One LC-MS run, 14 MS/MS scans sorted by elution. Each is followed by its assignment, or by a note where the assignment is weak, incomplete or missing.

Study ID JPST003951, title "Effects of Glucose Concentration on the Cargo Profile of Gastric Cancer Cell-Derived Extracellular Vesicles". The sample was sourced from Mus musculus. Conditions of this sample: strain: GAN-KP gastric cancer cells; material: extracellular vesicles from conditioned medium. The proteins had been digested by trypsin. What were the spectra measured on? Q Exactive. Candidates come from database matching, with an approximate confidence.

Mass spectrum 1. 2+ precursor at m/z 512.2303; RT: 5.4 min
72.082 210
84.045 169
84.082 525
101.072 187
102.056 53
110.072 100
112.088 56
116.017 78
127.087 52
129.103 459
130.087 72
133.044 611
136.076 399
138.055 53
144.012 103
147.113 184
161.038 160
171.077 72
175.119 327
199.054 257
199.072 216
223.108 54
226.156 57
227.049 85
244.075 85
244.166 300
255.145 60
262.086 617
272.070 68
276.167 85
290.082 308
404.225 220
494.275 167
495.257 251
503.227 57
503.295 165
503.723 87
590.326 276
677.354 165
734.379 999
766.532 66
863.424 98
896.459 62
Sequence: C[Carbamidomethyl]EGSSVQTR
Est. probability: 99%
Matched intensity: 54%
Cleavages seen: 8 of 8
Species: Mus musculus
Matched peaks:
72.082 210 imm V
84.045 169 imm E-H2O
84.082 525 ?
101.072 187 imm Q
102.056 53 imm E
110.072 100 ?
112.088 56 imm R-NH3
116.017 78 ?
127.087 52 ?
129.103 459 ?
130.087 72 ?
133.044 611 a1
136.076 399 ?
138.055 53 ?
144.012 103 ?
147.113 184 ?
161.038 160 ?
171.077 72 ?
175.119 327 y1
199.054 257 ?
199.072 216 ?
223.108 54 ?
226.156 57 ?
227.049 85 ?
244.075 85 ?
244.166 300 ?
255.145 60 ?
262.086 617 a2
272.070 68 b2-H2O
276.167 85 y2
290.082 308 b2
404.225 220 y3
494.275 167 ?
495.257 251 ?
503.227 57 prec-H2O(2+)
503.295 165 y4
503.723 87 ?
590.326 276 y5
677.354 165 y6
734.379 999 y7
766.532 66 ?
863.424 98 y8
896.459 62 ?

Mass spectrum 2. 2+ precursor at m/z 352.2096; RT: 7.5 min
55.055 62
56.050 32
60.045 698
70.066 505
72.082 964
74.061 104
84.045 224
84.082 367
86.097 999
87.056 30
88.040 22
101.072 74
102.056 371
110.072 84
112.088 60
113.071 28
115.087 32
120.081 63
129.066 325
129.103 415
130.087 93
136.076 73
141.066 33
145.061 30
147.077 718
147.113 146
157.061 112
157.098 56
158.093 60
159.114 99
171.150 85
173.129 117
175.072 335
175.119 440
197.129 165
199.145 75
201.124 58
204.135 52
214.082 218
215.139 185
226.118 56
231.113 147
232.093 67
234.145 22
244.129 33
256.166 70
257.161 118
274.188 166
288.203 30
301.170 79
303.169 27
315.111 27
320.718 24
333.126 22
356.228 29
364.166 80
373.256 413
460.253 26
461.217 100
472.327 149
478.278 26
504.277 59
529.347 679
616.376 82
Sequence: SSGVVVR
Est. probability: 99%
Matched intensity: 55%
Cleavages seen: 6 of 6
Species: Mus musculus
Matched peaks:
55.055 62 ?
56.050 32 ?
60.045 698 a1
70.066 505 ?
72.082 964 imm V
74.061 104 ?
84.045 224 ?
84.082 367 ?
86.097 999 ?
87.056 30 ?
88.040 22 ?
101.072 74 ?
102.056 371 ?
110.072 84 ?
112.088 60 imm R-NH3
113.071 28 ?
115.087 32 ?
120.081 63 ?
129.066 325 ?
129.103 415 internal GV-CO
130.087 93 ?
136.076 73 ?
141.066 33 ?
145.061 30 internal SG
147.077 718 a2
147.113 146 ?
157.061 112 b2-H2O
157.098 56 internal GV
158.093 60 y1-NH3
159.114 99 ?
171.150 85 internal VV-CO
173.129 117 ?
175.072 335 b2
175.119 440 y1
197.129 165 ?
199.145 75 internal VV
201.124 58 ?
204.135 52 ?
214.082 218 b3-H2O
215.139 185 ?
226.118 56 internal SGV-H2O
231.113 147 ?
232.093 67 b3
234.145 22 ?
244.129 33 internal SGV
256.166 70 internal GVV
257.161 118 y2-NH3
274.188 166 y2
288.203 30 ?
301.170 79 ?
303.169 27 ?
315.111 27 ?
320.718 24 ?
333.126 22 ?
356.228 29 y3-NH3
364.166 80 ?
373.256 413 y3
460.253 26 ?
461.217 100 ?
472.327 149 y4
478.278 26 ?
504.277 59 ?
529.347 679 y5
616.376 82 y6

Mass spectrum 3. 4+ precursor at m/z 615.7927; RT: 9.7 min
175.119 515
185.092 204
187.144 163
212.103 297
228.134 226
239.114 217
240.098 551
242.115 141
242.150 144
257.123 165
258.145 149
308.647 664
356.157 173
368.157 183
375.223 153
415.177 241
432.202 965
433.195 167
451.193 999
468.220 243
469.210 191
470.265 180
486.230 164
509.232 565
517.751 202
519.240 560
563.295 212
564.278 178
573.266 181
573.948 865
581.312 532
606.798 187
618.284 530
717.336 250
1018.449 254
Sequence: QQQTIPPKHQGPC[Carbamidomethyl]DQTPSPC[Carbamidomethyl]R
Est. probability: 90%
Matched intensity: 42%
Cleavages seen: 7 of 20
Species: Mus musculus
Matched peaks:
175.119 515 y1
185.092 204 internal PS
187.144 163 ?
212.103 297 ?
228.134 226 ?
239.114 217 b2-H2O
240.098 551 b2-NH3
242.115 141 ?
242.150 144 ?
257.123 165 b2
258.145 149 ?
308.647 664 y5(2+)
356.157 173 ?
368.157 183 b3-NH3
375.223 153 ?
415.177 241 y3-NH3
432.202 965 y3
433.195 167 ?
451.193 999 ?
468.220 243 b4-H2O
469.210 191 ?
470.265 180 ?
486.230 164 b4
509.232 565 ?
517.751 202 ?
519.240 560 y4
563.295 212 ?
564.278 178 ?
573.266 181 ?
573.948 865 ?
581.312 532 ?
606.798 187 ?
618.284 530 ?
717.336 250 y6
1018.449 254 ?

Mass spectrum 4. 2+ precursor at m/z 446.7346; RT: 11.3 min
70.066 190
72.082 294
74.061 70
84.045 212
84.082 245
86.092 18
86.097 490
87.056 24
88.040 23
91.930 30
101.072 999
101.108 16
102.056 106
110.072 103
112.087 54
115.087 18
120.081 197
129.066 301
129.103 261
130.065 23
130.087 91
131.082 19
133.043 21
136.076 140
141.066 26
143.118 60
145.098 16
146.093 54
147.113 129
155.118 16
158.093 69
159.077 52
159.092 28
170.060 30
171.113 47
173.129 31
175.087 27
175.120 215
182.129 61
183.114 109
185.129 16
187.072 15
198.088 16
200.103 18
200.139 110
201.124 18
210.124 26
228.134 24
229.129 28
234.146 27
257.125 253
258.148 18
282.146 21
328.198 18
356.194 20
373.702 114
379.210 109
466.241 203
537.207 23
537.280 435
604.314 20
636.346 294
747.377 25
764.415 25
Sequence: GAQVASGFR
Est. probability: 99%
Matched intensity: 62%
Cleavages seen: 6 of 8
Species: Mus musculus
Matched peaks:
70.066 190 ?
72.082 294 imm V
74.061 70 ?
84.045 212 imm Q-NH3
84.082 245 ?
86.092 18 ?
86.097 490 ?
87.056 24 ?
88.040 23 ?
91.930 30 ?
101.072 999 a2
101.108 16 ?
102.056 106 ?
110.072 103 ?
112.087 54 imm R-NH3
115.087 18 ?
120.081 197 imm F
129.066 301 b2
129.103 261 ?
130.065 23 ?
130.087 91 ?
131.082 19 internal AS-CO
133.043 21 ?
136.076 140 ?
141.066 26 internal AS-H2O
143.118 60 internal VA-CO
145.098 16 ?
146.093 54 ?
147.113 129 ?
155.118 16 ?
158.093 69 y1-NH3
159.077 52 internal AS
159.092 28 ?
170.060 30 ?
171.113 47 internal VA
173.129 31 ?
175.087 27 ?
175.120 215 y1
182.129 61 ?
183.114 109 ?
185.129 16 ?
187.072 15 ?
198.088 16 ?
200.103 18 internal AQ
200.139 110 internal QV-CO
201.124 18 ?
210.124 26 ?
228.134 24 internal QV
229.129 28 a3
234.146 27 ?
257.125 253 b3
258.148 18 internal VAS
282.146 21 ?
328.198 18 a4
356.194 20 b4
373.702 114 y7-H2O(2+)
379.210 109 y3
466.241 203 y4
537.207 23 ?
537.280 435 y5
604.314 20 ?
636.346 294 y6
747.377 25 y7-NH3
764.415 25 y7

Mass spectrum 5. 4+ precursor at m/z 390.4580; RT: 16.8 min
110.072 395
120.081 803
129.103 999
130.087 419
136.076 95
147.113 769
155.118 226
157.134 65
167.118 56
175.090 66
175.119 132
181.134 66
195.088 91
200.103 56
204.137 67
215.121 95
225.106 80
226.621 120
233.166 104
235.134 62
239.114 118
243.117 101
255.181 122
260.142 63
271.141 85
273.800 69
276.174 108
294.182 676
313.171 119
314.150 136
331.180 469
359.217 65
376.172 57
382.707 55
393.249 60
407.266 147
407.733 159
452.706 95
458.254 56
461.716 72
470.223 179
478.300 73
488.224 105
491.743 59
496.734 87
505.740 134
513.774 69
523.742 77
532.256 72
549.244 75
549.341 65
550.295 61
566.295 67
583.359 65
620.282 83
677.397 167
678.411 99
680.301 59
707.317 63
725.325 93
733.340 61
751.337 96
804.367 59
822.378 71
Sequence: KMAPSETHGAAAIFK
Est. probability: 99%
Matched intensity: 67%
Cleavages seen: 12 of 14
Species: Mus musculus
Matched peaks:
110.072 395 imm H
120.081 803 imm F
129.103 999 y1-H2O
130.087 419 y1-NH3
136.076 95 ?
147.113 769 y1
155.118 226 ?
157.134 65 ?
167.118 56 ?
175.090 66 ?
175.119 132 ?
181.134 66 ?
195.088 91 internal HG
200.103 56 internal GAA
204.137 67 y3(2+)
215.121 95 ?
225.106 80 ?
226.621 120 ?
233.166 104 ?
235.134 62 ?
239.114 118 internal TH
243.117 101 b2-NH3
255.181 122 ?
260.142 63 b2
271.141 85 internal GAAA
273.800 69 ?
276.174 108 ?
294.182 676 y2
313.171 119 b3-H2O
314.150 136 ?
331.180 469 b3
359.217 65 ?
376.172 57 ?
382.707 55 ?
393.249 60 ?
407.266 147 y3
407.733 159 y8(2+)
452.706 95 ?
458.254 56 y9(2+)
461.716 72 ?
470.223 179 b9(2+)
478.300 73 y4
488.224 105 ?
491.743 59 ?
496.734 87 b10-H2O(2+)
505.740 134 b10(2+)
513.774 69 y10-H2O(2+)
523.742 77 ?
532.256 72 b11-H2O(2+)
549.244 75 ?
549.341 65 y5
550.295 61 ?
566.295 67 y11(2+)
583.359 65 ?
620.282 83 ?
677.397 167 y7
678.411 99 ?
680.301 59 ?
707.317 63 ?
725.325 93 ?
733.340 61 ?
751.337 96 ?
804.367 59 ?
822.378 71 ?

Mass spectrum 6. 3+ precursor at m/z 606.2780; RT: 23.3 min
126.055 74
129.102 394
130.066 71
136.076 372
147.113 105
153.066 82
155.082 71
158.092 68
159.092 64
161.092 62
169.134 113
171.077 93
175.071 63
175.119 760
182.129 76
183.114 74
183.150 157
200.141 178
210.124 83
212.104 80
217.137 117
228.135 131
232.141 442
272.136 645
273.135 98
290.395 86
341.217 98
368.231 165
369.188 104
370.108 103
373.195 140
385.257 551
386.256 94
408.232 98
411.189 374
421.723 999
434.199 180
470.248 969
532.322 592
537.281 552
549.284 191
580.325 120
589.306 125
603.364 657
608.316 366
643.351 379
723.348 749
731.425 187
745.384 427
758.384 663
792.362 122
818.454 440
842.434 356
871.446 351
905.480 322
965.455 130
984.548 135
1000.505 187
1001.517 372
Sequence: no reliable match

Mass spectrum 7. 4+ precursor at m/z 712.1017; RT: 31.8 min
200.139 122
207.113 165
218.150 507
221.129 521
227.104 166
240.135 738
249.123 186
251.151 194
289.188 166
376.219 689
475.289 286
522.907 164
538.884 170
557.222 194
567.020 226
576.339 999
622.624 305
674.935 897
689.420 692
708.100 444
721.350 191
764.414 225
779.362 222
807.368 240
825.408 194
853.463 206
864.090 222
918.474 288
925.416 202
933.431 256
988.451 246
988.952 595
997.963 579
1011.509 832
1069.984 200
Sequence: EKDSDLHWETARDPAGGQYLTVSAAK
Est. probability: 90%
Matched intensity: 53%
Cleavages seen: 8 of 25
Species: Mus musculus
Matched peaks:
200.139 122 y2-H2O
207.113 165 ?
218.150 507 y2
221.129 521 ?
227.104 166 ?
240.135 738 b2-H2O
249.123 186 ?
251.151 194 internal LH
289.188 166 y3
376.219 689 y4
475.289 286 y5
522.907 164 ?
538.884 170 ?
557.222 194 b5-H2O
567.020 226 ?
576.339 999 y6
622.624 305 b17(3+)
674.935 897 ?
689.420 692 y7
708.100 444 ?
721.350 191 ?
764.414 225 ?
779.362 222 ?
807.368 240 b7-H2O
825.408 194 ?
853.463 206 y17(2+)
864.090 222 ?
918.474 288 ?
925.416 202 ?
933.431 256 b17(2+)
988.451 246 b18-H2O(2+)
988.952 595 b18-NH3(2+)
997.963 579 ?
1011.509 832 ?
1069.984 200 b19-H2O(2+)

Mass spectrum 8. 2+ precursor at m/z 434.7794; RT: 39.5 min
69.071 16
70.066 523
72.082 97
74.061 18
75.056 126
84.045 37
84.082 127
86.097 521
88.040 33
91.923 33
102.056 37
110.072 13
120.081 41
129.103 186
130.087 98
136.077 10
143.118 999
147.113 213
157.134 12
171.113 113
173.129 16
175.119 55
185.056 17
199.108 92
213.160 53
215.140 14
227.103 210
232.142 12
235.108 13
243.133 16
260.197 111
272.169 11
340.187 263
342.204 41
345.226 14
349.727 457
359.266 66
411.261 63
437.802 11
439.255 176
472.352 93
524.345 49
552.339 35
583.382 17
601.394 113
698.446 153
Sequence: GIPELVLK
Est. probability: 99%
Matched intensity: 90%
Cleavages seen: 6 of 7
Matched peaks:
69.071 16 ?
70.066 523 imm P
72.082 97 imm V
74.061 18 ?
75.056 126 ?
84.045 37 imm E-H2O
84.082 127 imm K-NH3
86.097 521 imm L/I
88.040 33 ?
91.923 33 ?
102.056 37 imm E
110.072 13 ?
120.081 41 ?
129.103 186 y1-H2O
130.087 98 y1-NH3
136.077 10 ?
143.118 999 a2
147.113 213 y1
157.134 12 ?
171.113 113 b2
173.129 16 ?
175.119 55 ?
185.056 17 ?
199.108 92 internal PE-CO
213.160 53 internal LV
215.140 14 internal EL-CO
227.103 210 internal PE
232.142 12 ?
235.108 13 ?
243.133 16 internal EL
260.197 111 y2
272.169 11 ?
340.187 263 internal IPE
342.204 41 internal ELV
345.226 14 ?
349.727 457 y6(2+)
359.266 66 y3
411.261 63 ?
437.802 11 ?
439.255 176 internal PELV
472.352 93 y4
524.345 49 ?
552.339 35 internal PELVL
583.382 17 y5-H2O
601.394 113 y5
698.446 153 y6

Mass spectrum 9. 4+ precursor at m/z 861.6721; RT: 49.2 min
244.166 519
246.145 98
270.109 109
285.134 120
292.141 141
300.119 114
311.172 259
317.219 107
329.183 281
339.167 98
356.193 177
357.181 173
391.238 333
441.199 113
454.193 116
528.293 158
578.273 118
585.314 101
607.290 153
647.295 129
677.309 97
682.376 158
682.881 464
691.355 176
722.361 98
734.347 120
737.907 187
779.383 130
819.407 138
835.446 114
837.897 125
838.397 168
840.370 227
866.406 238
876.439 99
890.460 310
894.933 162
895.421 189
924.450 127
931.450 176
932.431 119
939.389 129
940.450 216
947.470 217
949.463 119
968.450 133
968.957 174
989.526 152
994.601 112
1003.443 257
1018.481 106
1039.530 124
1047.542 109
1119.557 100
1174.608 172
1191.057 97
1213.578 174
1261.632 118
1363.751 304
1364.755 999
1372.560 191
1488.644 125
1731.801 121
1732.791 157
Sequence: no confident match

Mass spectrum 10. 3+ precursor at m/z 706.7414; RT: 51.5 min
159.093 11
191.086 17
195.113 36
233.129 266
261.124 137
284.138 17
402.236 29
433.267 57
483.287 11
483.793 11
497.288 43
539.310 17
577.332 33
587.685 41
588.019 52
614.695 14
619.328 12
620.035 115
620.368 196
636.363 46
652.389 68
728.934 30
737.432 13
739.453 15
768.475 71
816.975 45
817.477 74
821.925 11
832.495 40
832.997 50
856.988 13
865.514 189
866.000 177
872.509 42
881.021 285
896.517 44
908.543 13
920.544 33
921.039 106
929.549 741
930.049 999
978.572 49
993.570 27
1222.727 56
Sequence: YPPPWVRPFLPPLRPGTK
Est. probability: 90%
Matched intensity: 81%
Cleavages seen: 9 of 17
Species: Mus musculus
Matched peaks:
159.093 11 imm W
191.086 17 ?
195.113 36 internal PP
233.129 266 a2
261.124 137 b2
284.138 17 internal PW
402.236 29 y4
433.267 57 y8(2+)
483.287 11 ?
483.793 11 ?
497.288 43 ?
539.310 17 internal PWVR
577.332 33 ?
587.685 41 y15(3+)
588.019 52 y15(3+) 13C
614.695 14 ?
619.328 12 ?
620.035 115 y16(3+)
620.368 196 y16(3+) 13C
636.363 46 internal PPWVR
652.389 68 y17(3+)
728.934 30 ?
737.432 13 ?
739.453 15 y13(2+)
768.475 71 y7
816.975 45 ?
817.477 74 ?
821.925 11 ?
832.495 40 y14(2+)
832.997 50 y14(2+) 13C
856.988 13 ?
865.514 189 ?
866.000 177 ?
872.509 42 y15-NH3(2+)
881.021 285 y15(2+)
896.517 44 ?
908.543 13 ?
920.544 33 y16-H2O(2+)
921.039 106 y16-NH3(2+)
929.549 741 y16(2+)
930.049 999 y16(2+) 13C
978.572 49 ?
993.570 27 ?
1222.727 56 y11

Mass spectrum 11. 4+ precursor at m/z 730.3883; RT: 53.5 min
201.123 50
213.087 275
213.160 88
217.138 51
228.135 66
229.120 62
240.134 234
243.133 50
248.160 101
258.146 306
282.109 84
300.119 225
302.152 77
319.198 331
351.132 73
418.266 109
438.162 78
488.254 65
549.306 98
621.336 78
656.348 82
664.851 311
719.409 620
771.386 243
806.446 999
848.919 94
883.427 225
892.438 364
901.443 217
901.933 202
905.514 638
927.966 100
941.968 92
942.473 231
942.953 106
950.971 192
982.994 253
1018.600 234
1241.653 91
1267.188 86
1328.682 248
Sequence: EKTGPMKEINLSPDSSSVIVSGLMVATK
Est. probability: 90%
Matched intensity: 80%
Cleavages seen: 12 of 27
Species: Mus musculus
Matched peaks:
201.123 50 y4-NH3(2+)
213.087 275 internal PD
213.160 88 internal VI
217.138 51 ?
228.135 66 internal IN
229.120 62 ?
240.134 234 b2-H2O
243.133 50 internal EI
248.160 101 y2
258.146 306 b2
282.109 84 internal SPD-H2O
300.119 225 internal SPD
302.152 77 internal GLM
319.198 331 y3
351.132 73 ?
418.266 109 y4
438.162 78 ?
488.254 65 ?
549.306 98 y5
621.336 78 b11(2+)
656.348 82 ?
664.851 311 b12(2+)
719.409 620 y7
771.386 243 ?
806.446 999 y8
848.919 94 b16-H2O(2+)
883.427 225 b8-H2O
892.438 364 b17-H2O(2+)
901.443 217 b8
901.933 202 ?
905.514 638 y9
927.966 100 ?
941.968 92 b18-H2O(2+)
942.473 231 ?
942.953 106 ?
950.971 192 b18(2+)
982.994 253 ?
1018.600 234 y10
1241.653 91 b11
1267.188 86 ?
1328.682 248 b12

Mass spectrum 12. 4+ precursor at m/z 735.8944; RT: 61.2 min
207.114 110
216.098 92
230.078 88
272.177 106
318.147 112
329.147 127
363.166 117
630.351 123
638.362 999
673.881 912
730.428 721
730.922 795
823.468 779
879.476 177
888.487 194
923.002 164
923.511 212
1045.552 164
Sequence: FSQVTPTSFTAQWIAPSVQLTGYRVR
Est. probability: 60%
Matched peaks:
207.114 110 a2
216.098 92 internal SQ
230.078 88 ?
272.177 106 ?
318.147 112 ?
329.147 127 ?
363.166 117 b3
630.351 123 ?
638.362 999 y11(2+)
673.881 912 y12(2+)
730.428 721 y13(2+)
730.922 795 ?
823.468 779 y14(2+)
879.476 177 ?
888.487 194 ?
923.002 164 y16(2+)
923.511 212 y16(2+) 13C
1045.552 164 ?

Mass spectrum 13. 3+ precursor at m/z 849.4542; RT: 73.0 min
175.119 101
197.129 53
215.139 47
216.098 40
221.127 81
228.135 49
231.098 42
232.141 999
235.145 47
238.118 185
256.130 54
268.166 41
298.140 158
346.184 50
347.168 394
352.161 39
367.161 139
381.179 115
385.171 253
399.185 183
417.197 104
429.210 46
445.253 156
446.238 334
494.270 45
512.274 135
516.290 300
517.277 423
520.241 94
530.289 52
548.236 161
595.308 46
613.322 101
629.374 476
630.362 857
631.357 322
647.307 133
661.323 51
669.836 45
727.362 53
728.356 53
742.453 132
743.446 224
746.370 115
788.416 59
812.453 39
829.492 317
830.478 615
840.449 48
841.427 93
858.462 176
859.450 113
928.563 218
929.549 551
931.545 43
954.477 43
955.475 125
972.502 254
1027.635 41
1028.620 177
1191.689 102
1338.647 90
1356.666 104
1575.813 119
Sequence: not identified

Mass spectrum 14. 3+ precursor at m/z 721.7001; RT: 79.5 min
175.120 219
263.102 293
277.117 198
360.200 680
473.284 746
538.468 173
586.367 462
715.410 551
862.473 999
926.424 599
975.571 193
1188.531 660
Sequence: IPESGGDNGVFDIFELIGGAR
Est. probability: 90%
Matched intensity: 97%
Cleavages seen: 8 of 20
Species: Mus musculus
Matched peaks:
175.120 219 y1
263.102 293 internal FD
277.117 198 internal FE
360.200 680 y4
473.284 746 y5
538.468 173 ?
586.367 462 y6
715.410 551 y7
862.473 999 y8
926.424 599 b10
975.571 193 y9
1188.531 660 b12